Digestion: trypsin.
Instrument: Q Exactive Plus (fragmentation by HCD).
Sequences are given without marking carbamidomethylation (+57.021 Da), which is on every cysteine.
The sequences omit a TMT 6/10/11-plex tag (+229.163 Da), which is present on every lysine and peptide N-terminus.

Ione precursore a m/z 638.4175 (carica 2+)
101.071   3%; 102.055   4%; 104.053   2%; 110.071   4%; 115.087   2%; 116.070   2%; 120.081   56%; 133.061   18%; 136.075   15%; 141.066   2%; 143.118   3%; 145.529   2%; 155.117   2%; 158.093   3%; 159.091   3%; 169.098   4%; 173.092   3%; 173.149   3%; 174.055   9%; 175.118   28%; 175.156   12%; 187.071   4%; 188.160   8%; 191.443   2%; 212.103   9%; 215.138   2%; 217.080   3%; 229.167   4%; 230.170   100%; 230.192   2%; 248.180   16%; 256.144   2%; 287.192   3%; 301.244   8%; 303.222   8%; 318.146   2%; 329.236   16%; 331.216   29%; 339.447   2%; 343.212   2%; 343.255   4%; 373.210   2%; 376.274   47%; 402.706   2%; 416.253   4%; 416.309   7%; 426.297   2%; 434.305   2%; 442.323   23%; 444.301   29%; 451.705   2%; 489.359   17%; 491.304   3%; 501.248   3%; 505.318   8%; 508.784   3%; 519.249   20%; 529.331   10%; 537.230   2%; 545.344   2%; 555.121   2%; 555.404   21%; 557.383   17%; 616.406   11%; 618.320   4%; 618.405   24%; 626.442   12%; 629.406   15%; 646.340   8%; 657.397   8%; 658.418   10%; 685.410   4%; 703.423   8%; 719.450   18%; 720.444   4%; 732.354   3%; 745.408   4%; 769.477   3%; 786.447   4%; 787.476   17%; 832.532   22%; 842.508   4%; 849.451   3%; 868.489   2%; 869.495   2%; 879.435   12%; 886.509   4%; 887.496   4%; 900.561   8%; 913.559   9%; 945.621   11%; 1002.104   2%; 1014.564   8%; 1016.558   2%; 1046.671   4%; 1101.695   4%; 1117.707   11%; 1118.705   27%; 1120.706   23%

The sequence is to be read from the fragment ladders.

The precursor at m/z 638.4175 with charge 2+ has a neutral mass of 1274.820 Da.

The y ions, taken from the C-terminus, build up from water plus a proton (19.018):
y1 376.274: +357.256 = K(+229.16)
y2 489.359: +113.085 = L/I
y3 618.405: +129.046 = E
y4 719.450: +101.045 = T
y5 832.532: +113.082 = L/I
y6 945.621: +113.089 = L/I
Remaining mass between the last y ion and MH+: 330.21 = T with the terminal +229.16

Series: b; read from: N-terminus; start: a proton (1.007):
b1 331.216: +330.209 = T with the terminal +229.16
b2 444.301: +113.085 = L/I
b3 557.383: +113.082 = L/I
b5 787.476: +230.093 = a gap consistent with E + T, or M + V
b6 900.561: +113.085 = L/I
The last b ion falls 357.26 short of MH+ minus water, which corresponds to K(+229.16)

The peptide that matches is TILTELK, with a calculated mass of 1274.822 Da. Caveat: nothing in these steps tells L from I.

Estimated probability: 0.99
Annotation:
| m/z | ion |
|---|---|
| 102.06 | imm(E) |
| 230.17 | intact tag |
| 303.22 | a1 |
| 331.22 | b1 |
| 376.27 | y1 |
| 416.31 | a2 |
| 444.30 | b2 |
| 489.36 | y2 |
| 557.38 | b3 |
| 618.41 | y3 |
| 629.41 | prec-18(2+) |
| 719.45 | y4 |
| 787.48 | b5 |
| 832.53 | y5 |
| 900.56 | b6 |
| 945.62 | y6 |